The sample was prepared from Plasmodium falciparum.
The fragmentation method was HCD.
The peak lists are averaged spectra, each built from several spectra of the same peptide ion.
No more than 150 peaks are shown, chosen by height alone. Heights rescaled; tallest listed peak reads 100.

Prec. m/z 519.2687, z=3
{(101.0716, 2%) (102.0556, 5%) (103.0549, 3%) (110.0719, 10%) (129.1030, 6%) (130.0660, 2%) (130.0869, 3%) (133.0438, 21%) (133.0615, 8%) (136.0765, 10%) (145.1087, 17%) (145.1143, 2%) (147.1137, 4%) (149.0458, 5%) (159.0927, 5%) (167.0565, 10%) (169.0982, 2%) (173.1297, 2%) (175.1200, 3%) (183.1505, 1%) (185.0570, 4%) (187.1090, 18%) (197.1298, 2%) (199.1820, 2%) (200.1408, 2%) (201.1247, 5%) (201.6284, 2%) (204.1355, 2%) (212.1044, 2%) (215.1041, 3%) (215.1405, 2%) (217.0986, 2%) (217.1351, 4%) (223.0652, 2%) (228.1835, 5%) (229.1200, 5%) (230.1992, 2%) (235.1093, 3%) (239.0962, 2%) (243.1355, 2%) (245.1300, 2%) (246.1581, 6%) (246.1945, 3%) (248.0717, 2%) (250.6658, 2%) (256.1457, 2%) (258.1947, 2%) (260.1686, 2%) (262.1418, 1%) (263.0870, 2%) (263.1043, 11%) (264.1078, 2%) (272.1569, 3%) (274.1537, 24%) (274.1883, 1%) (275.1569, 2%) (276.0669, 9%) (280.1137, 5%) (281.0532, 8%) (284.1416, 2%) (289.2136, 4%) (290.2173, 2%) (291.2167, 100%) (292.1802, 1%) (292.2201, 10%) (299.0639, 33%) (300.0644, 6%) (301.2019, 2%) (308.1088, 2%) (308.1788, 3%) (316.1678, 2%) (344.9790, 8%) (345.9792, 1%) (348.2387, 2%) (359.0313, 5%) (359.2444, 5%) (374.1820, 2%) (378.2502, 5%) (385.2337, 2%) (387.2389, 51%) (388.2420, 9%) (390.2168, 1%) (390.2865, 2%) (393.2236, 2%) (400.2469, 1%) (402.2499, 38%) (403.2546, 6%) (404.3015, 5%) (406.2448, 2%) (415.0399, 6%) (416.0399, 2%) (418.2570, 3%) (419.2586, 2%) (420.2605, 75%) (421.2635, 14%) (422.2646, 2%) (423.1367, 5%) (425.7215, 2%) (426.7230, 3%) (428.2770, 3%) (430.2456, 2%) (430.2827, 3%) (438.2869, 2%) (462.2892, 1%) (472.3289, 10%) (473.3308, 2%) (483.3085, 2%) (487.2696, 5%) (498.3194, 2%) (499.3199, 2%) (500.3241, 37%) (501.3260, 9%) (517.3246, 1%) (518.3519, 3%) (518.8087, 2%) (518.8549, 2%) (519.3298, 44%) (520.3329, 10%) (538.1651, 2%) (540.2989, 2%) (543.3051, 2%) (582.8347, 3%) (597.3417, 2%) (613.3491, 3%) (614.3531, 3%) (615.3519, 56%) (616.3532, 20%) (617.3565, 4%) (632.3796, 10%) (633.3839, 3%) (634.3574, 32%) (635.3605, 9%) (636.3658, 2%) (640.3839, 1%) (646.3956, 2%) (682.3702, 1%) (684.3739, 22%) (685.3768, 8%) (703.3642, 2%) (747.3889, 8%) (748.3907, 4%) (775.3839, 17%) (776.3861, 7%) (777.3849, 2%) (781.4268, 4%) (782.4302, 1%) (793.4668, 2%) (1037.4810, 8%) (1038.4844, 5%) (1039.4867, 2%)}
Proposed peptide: (itraq4)-ELIDC(cam)FDVEK(itraq4) - 0.99
Bonds covered: 9 of 9
Order not shown by the fragments: none
Assigned peaks:
ion	m/z
y1	291.2167
y2	420.2605
y3(2+)	260.1686
y4	634.3574
y5	781.4268
b1	274.1537
b2	387.2389
b3	500.3241
b4	615.3519
b5	775.3839
b7	1037.4810
y1-NH3	274.1883
y2-H2O	402.2499
y3-H2O	501.3260
y4-H2O	616.3532
b4-H2O	597.3417
a1	246.1581
a2	359.2444
a3	472.3289
a5	747.3889
internal DV-CO	187.1090
internal ID-CO	201.1247
internal DV	215.1041
internal ID	229.1200
internal FD-CO	235.1093
internal DC(cam)-CO	248.0717
internal FD	263.1043
internal DC(cam)	276.0669
internal C(cam)F-CO	280.1137
internal C(cam)F	308.1088
internal DC(cam)F	423.1367
internal DC(cam)FD	538.1651
immonium E	102.0556
immonium C(cam)	133.0438
intact tag	145.1087
internal FD 13C	264.1078
b1 13C	275.1569
y1 13C	292.2201
b2 13C	388.2420
y2-H2O 13C	403.2546
y2 13C	421.2635
y2 13C2	422.2646
a3 13C	473.3308
y4-H2O 13C	617.3565
y4 13C	635.3605
y4 13C2	636.3658
a5 13C	748.3907
b5 13C	776.3861
b5 13C2	777.3849
y5 13C	782.4302
b7 13C	1038.4844
b7 13C2	1039.4867